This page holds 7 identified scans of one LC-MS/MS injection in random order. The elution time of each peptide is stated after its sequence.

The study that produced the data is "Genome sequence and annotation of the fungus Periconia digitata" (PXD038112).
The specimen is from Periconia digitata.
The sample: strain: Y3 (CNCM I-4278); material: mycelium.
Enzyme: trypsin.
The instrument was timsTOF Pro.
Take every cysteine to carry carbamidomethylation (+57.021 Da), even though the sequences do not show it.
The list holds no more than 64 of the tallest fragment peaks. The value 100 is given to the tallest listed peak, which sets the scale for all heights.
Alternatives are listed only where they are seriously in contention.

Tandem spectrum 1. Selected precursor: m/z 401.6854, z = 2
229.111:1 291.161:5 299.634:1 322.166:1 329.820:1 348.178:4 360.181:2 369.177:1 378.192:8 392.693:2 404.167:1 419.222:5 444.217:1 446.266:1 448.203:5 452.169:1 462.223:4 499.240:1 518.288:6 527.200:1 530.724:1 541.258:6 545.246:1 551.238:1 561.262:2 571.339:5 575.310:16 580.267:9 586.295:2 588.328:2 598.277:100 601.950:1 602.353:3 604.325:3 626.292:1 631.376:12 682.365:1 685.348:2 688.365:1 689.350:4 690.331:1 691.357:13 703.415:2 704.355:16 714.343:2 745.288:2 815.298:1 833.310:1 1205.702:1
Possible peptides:
- GFGYSGSK: almost certain, 98%
Marked peaks:
291.161,y3
378.192,y4
541.258,y5
598.277,y6
360.181,y4-H2O
580.267,y6-H2O
Elution time: 9.5 minutes

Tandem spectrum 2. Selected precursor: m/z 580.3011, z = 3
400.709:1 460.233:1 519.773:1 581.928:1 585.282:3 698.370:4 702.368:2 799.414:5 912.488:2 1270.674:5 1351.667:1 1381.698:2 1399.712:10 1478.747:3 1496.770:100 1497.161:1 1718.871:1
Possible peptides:
- EIPEETKLPELSPEK: almost certain, 99%
Marked peaks:
460.233,y4
702.368,y6
799.414,y7
912.488,y8
1270.674,y11
1399.712,y12
1496.770,y13
1381.698,y12-H2O
1478.747,y13-H2O
585.282,int(PEETK)
Elution time: 26.3 minutes

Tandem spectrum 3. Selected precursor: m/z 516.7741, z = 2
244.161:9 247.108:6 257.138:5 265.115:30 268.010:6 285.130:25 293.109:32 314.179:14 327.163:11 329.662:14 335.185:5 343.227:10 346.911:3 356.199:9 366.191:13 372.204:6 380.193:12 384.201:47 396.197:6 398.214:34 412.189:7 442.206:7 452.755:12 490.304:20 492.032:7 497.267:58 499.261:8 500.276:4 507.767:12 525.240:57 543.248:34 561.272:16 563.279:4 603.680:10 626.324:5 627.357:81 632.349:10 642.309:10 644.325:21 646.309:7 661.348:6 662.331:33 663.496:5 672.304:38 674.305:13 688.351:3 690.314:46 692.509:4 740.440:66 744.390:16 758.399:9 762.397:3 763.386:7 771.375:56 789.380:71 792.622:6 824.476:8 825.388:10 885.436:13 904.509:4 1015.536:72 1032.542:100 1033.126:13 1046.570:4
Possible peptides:
- EYLHFVPK: almost certain, 99%
Marked peaks:
244.161,y2
343.227,y3
627.357,y5
314.179,y5^2
740.440,y6
293.109,b2
543.248,b4
690.314,b5
789.380,b6
525.240,b4-H2O
672.304,b5-H2O
771.375,b6-H2O
265.115,a2
507.767,precursor-H2O^2
1032.542,precursor
257.138,int(HF-CO)
285.130,int(HF)
398.214,int(LHF)
561.272,int(YLHF)
Elution time: 19.2 minutes

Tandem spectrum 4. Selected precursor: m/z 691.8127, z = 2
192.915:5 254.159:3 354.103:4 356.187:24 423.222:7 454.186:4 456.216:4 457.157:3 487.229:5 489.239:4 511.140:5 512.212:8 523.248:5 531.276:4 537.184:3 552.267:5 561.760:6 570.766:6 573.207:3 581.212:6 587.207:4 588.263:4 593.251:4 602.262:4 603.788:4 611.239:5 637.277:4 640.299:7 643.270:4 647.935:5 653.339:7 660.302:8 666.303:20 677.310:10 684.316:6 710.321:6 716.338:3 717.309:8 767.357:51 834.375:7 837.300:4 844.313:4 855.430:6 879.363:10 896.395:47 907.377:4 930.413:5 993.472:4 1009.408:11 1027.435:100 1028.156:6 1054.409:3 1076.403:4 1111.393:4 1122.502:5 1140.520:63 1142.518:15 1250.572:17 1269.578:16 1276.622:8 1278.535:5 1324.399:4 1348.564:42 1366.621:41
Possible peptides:
- NQLMETNEEFK: almost certain, 99%
Marked peaks:
423.222,y3
552.267,y4
666.303,y5
767.357,y6
896.395,y7
1027.435,y8
1140.520,y9
570.766,y9^2
356.187,b3
487.229,b4
879.363,y7-NH3
1122.502,y9-H2O
561.760,y9-H2O^2
1250.572,y10-H2O
Elution time: 19.8 minutes

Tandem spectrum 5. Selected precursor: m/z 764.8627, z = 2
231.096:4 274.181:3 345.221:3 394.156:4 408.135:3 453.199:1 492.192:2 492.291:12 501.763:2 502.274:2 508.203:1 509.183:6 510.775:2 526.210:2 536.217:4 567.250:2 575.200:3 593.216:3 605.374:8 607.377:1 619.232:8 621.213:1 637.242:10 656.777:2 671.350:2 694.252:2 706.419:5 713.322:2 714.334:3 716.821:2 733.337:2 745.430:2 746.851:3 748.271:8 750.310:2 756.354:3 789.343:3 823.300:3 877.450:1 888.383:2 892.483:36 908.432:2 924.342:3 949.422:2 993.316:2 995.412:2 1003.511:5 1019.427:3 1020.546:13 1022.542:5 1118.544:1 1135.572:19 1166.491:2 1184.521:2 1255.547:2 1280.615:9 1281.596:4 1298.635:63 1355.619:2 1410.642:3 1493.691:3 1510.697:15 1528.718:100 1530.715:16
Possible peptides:
- TEYDQEGTIFAVR: almost certain, 99%
Marked peaks:
274.181,y2
345.221,y3
492.291,y4
605.374,y5
706.419,y6
892.483,y8
1020.546,y9
510.775,y9^2
1135.572,y10
1298.635,y11
714.334,y12^2
231.096,b2
394.156,b3
509.183,b4
637.242,b5
823.300,b7
924.342,b8
1184.521,b10
1255.547,b11
745.430,y7-H2O
1003.511,y9-NH3
501.763,y9-H2O^2
502.274,y9-NH3^2
1118.544,y10-NH3
1280.615,y11-H2O
1281.596,y11-NH3
1410.642,y12-NH3
619.232,b5-H2O
748.271,b6-H2O
1019.427,b9-H2O
1166.491,b10-H2O
756.354,precursor-NH3^2
1528.718,precursor
408.135,int(EYD)
Elution time: 29.1 minutes

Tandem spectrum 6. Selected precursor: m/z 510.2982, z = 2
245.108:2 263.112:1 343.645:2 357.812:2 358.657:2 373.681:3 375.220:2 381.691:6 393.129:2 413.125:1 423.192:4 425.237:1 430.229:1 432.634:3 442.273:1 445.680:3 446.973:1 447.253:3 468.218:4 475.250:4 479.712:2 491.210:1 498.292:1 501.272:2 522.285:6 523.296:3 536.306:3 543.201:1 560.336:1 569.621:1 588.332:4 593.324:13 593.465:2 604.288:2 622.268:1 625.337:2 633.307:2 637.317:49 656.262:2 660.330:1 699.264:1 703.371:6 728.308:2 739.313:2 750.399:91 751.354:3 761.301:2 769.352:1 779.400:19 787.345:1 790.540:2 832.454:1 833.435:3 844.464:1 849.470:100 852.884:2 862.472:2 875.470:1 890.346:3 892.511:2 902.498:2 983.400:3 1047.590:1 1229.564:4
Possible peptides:
- GIVLDFIDK: highly likely, 90%
Marked peaks:
375.220,y3
522.285,y4
637.317,y5
750.399,y6
849.470,y7
425.237,y7^2
498.292,b5
245.108,y2-NH3
832.454,y7-NH3
475.250,int(VLDF)
491.210,int(DFID)
Elution time: 35.1 minutes

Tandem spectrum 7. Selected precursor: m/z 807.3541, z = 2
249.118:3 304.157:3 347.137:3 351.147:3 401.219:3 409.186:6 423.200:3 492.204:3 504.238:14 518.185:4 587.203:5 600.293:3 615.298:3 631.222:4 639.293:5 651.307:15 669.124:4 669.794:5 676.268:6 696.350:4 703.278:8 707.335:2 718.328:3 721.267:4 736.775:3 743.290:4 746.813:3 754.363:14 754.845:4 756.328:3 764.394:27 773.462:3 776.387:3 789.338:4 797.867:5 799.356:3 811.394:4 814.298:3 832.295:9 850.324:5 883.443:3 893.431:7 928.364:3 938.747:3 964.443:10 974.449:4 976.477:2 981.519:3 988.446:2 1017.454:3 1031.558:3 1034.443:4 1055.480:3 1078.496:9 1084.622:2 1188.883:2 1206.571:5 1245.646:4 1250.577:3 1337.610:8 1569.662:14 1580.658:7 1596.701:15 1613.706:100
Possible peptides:
- EFSGDNAELFAEER: almost certain, 99%
Marked peaks:
304.157,y2
504.238,y4
651.307,y5
764.394,y6
893.431,y7
1078.496,y9
1250.577,y11
1337.610,y12
721.267,b7
850.324,b8
518.185,b5-H2O
703.278,b7-H2O
832.295,b8-H2O
249.118,a2
1613.706,precursor
Elution time: 28.0 minutes